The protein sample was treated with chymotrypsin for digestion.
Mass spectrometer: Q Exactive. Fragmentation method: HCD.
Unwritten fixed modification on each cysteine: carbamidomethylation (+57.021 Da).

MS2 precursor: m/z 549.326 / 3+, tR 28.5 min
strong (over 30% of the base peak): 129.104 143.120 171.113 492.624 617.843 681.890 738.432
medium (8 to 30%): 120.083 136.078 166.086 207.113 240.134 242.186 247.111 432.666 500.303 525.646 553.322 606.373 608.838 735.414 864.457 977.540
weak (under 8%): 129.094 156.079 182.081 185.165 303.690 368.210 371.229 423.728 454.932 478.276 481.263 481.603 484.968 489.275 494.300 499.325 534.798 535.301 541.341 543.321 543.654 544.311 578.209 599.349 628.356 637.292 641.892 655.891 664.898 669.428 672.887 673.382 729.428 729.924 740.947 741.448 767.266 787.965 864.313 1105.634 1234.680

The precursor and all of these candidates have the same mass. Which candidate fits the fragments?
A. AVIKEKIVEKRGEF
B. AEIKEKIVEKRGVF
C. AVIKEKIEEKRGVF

Choice C, AVIKEKIEEKRGVF.

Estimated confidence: 0.99
Interpreted peaks:
mz,ion
738.432,y12++
681.890,y11++
143.120,a2
492.624,y12+++
171.113,b2
617.843,y10++
864.457,y7
977.540,y8
735.414,y6
525.646,y13+++
166.086,y1
120.083,immonium F
606.373,y5
553.322,y9++
608.838,y10-H2O++
242.186,internal IK
1105.634,y9
368.210,y6++
1234.680,y10
673.382,y11-NH3++
499.325,internal IKEK
729.924,y12-NH3++
543.654,prec-NH3+++
741.448,b13++ isotope
543.321,prec-H2O+++
371.229,internal IKE
740.947,b13++
672.887,y11-H2O++
787.965,y13++
489.275,y8++
423.728,y7-H2O++
454.932,y11+++
729.428,y12-H2O++
669.428,b6
478.276,y4
303.690,y5++
544.311,y9-H2O++